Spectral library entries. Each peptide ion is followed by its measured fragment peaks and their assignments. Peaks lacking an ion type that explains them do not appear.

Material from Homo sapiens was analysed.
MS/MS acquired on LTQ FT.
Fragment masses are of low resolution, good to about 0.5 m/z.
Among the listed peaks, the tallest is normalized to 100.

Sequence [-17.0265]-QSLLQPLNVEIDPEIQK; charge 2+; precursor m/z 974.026
388.40	6	y3+
397.28	3	a4+
425.16	10	b4+
553.23	19	b5+
614.41	32	y5+
615.40	4	y5+ isotope
729.44	48	y6+
730.30	4	y6+ isotope
761.91	17	y13++
763.60	6	b7+
818.44	5	y14++
842.49	10	y7+
1070.57	11	y9+
1088.46	3	b10-NH3+
1105.48	5	b10+
1184.64	9	y10+
1218.57	38	b11+
1219.56	8	b11+ isotope
1333.51	9	b12+
1394.75	100	y12+
1395.79	12	y12+ isotope
1559.69	5	b14+
1672.67	9	b15+
Match probability: 99%